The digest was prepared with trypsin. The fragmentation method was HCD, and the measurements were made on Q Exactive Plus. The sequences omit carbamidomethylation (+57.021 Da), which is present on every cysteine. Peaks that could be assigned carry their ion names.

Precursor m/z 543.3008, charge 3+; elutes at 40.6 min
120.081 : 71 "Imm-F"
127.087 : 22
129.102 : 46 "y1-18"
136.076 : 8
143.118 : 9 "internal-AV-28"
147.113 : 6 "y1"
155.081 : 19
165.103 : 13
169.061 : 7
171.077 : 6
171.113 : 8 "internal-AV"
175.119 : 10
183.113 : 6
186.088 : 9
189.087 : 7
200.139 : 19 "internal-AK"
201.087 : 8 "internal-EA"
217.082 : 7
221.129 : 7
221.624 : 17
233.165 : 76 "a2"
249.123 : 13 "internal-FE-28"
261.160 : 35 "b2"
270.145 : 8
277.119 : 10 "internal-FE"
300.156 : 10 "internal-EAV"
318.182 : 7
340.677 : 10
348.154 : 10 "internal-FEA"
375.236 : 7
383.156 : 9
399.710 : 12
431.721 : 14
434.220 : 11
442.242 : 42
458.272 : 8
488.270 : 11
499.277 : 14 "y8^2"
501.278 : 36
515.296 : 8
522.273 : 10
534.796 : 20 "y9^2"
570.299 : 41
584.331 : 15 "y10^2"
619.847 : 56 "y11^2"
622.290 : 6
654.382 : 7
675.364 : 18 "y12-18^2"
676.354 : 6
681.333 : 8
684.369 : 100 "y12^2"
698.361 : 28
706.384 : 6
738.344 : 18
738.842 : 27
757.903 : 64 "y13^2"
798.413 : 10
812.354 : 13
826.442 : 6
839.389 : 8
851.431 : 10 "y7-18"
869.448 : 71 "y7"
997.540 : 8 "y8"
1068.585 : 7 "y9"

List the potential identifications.
IFEAVAKPEENRPK (0.99)